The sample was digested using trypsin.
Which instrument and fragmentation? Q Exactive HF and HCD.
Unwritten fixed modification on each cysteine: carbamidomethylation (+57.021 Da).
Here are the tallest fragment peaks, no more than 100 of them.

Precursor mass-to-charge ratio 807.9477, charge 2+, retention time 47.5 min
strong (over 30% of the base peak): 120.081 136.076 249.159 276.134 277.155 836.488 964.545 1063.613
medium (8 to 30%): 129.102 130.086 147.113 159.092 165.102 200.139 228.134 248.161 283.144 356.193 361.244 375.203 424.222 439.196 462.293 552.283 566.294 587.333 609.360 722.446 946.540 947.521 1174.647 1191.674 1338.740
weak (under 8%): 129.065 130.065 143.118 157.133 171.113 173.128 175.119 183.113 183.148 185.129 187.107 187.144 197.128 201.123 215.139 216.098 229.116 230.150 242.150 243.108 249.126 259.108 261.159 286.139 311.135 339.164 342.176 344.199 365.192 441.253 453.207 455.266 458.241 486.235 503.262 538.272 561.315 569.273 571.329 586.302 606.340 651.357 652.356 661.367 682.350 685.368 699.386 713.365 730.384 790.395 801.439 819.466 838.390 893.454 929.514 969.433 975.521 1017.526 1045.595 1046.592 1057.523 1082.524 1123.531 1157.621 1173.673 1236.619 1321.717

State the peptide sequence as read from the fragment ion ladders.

The precursor sits at m/z 807.9477 with charge 2+, so the neutral mass is 1613.881 Da.

y series read C-terminus first; origin at water plus a proton (19.018):
y1 147.113: +128.095 = K
y2 248.161: +101.048 = T
y3 361.244: +113.083 = L/I
y4 462.293: +101.049 = T
y5 609.360: +147.067 = F
y6 722.446: +113.086 = L/I
y7 836.488: +114.042 = N
y8 964.545: +128.057 = Q
y9 1063.613: +99.068 = V
y10 1191.674: +128.061 = Q
y11 1338.740: +147.066 = F
From: last y ion; to: whole peptide (MH+); difference: 276.15 = a gap that may be L/I + Y (this step gives no order)

b-ion ladder, read starting at the N-terminus, from a single proton (1.007):
b2 277.155: +276.148 = a gap that may be L/I + Y (this step gives no order)
b3 424.222: +147.067 = F
b4 552.283: +128.061 = Q
b5 651.357: +99.074 = V
b7 893.454: +242.097 = a gap that may be N + Q (this step gives no order)

The steps fix (276.148 Da)FQVQNLFTLTK, where a mass stands for residues that they leave open. Mass does not tell L from I, so L stands for either.

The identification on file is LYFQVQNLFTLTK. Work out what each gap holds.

- LY: calculated 276.147, observed 276.148
The whole peptide comes to 1613.882 Da, against 1613.881 measured.

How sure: confident, 99%
Assignments:
147.113	y1
248.161	y2
361.244	y3
462.293	y4
609.360	y5
722.446	y6
836.488	y7
964.545	y8
1063.613	y9
1191.674	y10
1338.740	y11
277.155	b2
424.222	b3
552.283	b4
651.357	b5
893.454	b7
129.102	y1-H2O
130.086	y1-NH3
230.150	y2-H2O
819.466	y7-NH3
946.540	y8-H2O
947.521	y8-NH3
1045.595	y9-H2O
1046.592	y9-NH3
1173.673	y10-H2O
1174.647	y10-NH3
587.333	y10-H2O^2+
1321.717	y11-NH3
661.367	y11-NH3^2+
249.159	a2
187.144	internal-TL-CO
197.128	internal-TL-H2O
200.139	internal-QV-CO
215.139	internal-TL
228.134	internal-QV
243.108	internal-QN
249.126	internal-FT
261.159	internal-LF
276.134	internal-FQ
342.176	internal-VQN
356.193	internal-QVQ
375.203	internal-FQV
439.196	internal-YFQ
503.262	internal-FQVQ
120.081	immonium F
136.076	immonium Y